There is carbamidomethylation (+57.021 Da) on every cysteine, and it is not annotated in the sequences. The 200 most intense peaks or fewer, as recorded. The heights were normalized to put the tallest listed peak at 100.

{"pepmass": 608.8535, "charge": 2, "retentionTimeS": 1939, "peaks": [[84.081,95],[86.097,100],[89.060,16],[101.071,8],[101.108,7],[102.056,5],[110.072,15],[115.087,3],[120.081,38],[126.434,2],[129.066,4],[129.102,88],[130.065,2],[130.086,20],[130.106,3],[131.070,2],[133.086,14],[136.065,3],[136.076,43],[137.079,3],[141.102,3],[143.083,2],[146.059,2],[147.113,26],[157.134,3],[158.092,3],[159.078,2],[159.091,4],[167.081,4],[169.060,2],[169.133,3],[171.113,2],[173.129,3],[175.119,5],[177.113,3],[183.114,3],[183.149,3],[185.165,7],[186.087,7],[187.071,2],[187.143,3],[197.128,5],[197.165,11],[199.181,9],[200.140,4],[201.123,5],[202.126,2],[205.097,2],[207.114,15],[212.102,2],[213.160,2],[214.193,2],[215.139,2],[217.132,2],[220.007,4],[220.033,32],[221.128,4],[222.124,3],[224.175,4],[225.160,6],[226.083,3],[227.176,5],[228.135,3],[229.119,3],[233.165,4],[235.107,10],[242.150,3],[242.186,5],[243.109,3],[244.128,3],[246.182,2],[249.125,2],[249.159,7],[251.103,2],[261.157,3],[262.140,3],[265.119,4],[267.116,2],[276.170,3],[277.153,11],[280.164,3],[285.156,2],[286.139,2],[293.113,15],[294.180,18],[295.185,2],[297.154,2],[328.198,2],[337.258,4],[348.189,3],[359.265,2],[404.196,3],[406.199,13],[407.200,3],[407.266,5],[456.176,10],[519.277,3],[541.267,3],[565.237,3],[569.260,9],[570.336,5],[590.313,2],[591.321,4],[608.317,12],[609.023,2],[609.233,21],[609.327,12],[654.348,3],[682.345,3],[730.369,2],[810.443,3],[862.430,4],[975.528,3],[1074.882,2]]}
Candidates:
1. KLIYEYLFK, probability 99%
Mods: none
Molecular formula: C62H93N11O14
Precursor error: +1.7 ppm
Explained intensity: 57%
Bonds covered: 6 of 8
Organism: Plasmodium falciparum
Measured neutral mass: 1215.692 Da
Ions assigned: [(84.081, "imm K-NH3"), (86.097, "imm L/I"), (101.108, "a1"), (102.056, "imm E"), (120.081, "imm F"), (129.102, "y1-H2O"), (130.086, "y1-NH3"), (130.106, "y1-H2O+i"), (136.076, "imm Y"), (137.079, "imm Y+i"), (147.113, "y1"), (214.193, "a2"), (224.175, "b2-H2O"), (225.160, "b2-NH3"), (242.186, "b2"), (276.170, "y2-H2O"), (277.153, "y2-NH3"), (294.180, "y2"), (295.185, "y2+i"), (337.258, "b3-H2O"), (406.199, "int IYE"), (407.200, "int IYE+i"), (407.266, "y3"), (456.176, "int YEY"), (569.260, "int IYEY"), (570.336, "y4"), (682.345, "y5-NH3"), (810.443, "b6"), (862.430, "y6"), (975.528, "y7")]

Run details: The origin of the sample is Plasmodium falciparum 3D7. Sample details: genotype: episomal PfRbx1-myc expression; treatment: Myc-Trap immunoprecipitation; extract: anti-Myc immunoprecipitate eluate. Digestion enzyme: trypsin. Acquired on Q Exactive HF with HCD.